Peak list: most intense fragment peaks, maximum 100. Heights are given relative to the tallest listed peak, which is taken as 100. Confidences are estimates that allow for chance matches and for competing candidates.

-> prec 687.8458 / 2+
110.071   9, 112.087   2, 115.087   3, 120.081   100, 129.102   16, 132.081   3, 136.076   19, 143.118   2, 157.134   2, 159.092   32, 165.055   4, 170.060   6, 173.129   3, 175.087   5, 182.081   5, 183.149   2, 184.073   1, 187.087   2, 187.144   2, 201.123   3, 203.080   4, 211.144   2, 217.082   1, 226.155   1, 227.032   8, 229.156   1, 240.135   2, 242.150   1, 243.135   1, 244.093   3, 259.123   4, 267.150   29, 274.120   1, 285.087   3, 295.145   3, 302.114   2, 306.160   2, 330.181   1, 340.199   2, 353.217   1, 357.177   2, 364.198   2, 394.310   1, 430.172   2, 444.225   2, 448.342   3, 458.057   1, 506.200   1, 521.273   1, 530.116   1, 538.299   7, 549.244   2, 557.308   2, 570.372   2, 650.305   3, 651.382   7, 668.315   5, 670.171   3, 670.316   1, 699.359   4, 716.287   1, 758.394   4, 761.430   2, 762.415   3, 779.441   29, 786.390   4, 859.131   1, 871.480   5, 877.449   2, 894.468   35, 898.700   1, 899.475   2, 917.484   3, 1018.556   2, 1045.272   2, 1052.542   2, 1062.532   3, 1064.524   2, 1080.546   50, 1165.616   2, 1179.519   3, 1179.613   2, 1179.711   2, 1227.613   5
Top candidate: FFWDQLRSLY [99%]
Mods: none | Molecular formula: C68H91N15O16 | Calculated monoisotopic mass: 1373.6768 Da | Order not fixed by the main ion series: R7-L9
Annotated peaks:
imm F: 120.081
y7: 894.468
imm W: 159.092
a2: 267.150
y6: 779.441
imm Y: 136.076
y4: 538.299
y5: 651.382
y1: 182.081
y9: 1227.613
internal SL-CO: 173.129
internal SL: 201.123
y6-NH3: 762.415
b2: 295.145
internal DQ: 244.093
internal WDQ: 430.172
internal DQL: 357.177
y7-NH3: 877.449
imm R-NH3: 112.087
y6-H2O: 761.430
internal WD: 302.114
internal QL: 242.150
y4-NH3: 521.273
internal WD-CO: 274.120

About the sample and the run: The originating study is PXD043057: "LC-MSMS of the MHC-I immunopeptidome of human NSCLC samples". Sample from Homo sapiens. Sample details: material: lung tumor tissue; clinical group: non-small cell lung carcinoma; extract: MHC class I immunoprecipitation (W6/32), eluted peptides. The analysis was done without digesting the sample with a protease. What were the spectra measured on? orbitrap.